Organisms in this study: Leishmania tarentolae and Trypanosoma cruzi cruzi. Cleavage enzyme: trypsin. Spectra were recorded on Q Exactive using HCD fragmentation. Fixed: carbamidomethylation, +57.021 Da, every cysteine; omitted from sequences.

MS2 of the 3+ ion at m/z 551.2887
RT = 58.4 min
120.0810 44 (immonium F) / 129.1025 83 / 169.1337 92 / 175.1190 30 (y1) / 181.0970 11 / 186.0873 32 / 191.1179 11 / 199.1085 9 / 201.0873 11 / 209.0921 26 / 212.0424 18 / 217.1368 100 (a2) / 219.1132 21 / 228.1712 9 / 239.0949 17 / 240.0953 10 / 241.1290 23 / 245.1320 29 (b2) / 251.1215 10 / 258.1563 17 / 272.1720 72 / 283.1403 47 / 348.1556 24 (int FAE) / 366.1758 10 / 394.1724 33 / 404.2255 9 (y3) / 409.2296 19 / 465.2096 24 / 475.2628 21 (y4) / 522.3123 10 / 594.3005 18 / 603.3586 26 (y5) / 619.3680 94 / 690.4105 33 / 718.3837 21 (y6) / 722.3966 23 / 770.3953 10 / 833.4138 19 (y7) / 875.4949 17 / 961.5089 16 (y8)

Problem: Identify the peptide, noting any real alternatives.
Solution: IMFAEVKDN(+0.98)KATQR
Confidence: very strong